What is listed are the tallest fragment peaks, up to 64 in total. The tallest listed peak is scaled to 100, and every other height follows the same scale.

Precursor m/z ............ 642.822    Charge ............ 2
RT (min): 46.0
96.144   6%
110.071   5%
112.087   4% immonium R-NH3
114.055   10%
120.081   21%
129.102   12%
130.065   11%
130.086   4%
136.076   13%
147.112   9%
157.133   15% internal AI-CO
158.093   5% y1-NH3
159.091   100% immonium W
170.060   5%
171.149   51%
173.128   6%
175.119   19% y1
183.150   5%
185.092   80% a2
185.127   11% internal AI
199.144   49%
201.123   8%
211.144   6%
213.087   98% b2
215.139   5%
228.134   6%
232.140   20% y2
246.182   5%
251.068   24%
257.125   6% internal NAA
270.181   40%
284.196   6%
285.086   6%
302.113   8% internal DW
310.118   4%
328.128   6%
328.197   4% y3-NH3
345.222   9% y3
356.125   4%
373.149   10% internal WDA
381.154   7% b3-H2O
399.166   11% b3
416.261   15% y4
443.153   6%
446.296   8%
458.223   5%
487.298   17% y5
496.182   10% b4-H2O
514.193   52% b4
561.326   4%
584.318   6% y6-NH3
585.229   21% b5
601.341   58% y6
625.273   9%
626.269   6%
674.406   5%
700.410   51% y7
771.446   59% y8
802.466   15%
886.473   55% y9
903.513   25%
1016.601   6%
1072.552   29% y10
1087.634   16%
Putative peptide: (+26.02)-ADWDAVNAAIGR 85%
Modified residues: an acetaldehyde adduct on the N-terminus; Calculated mass: 1283.6258 Da; Bonds covered: 10 of 11; Neutral mass: 1283.629 Da

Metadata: Proteins were subjected to digestion with trypsin. Mass spectrometer: Q Exactive. Fragmentation method: HCD.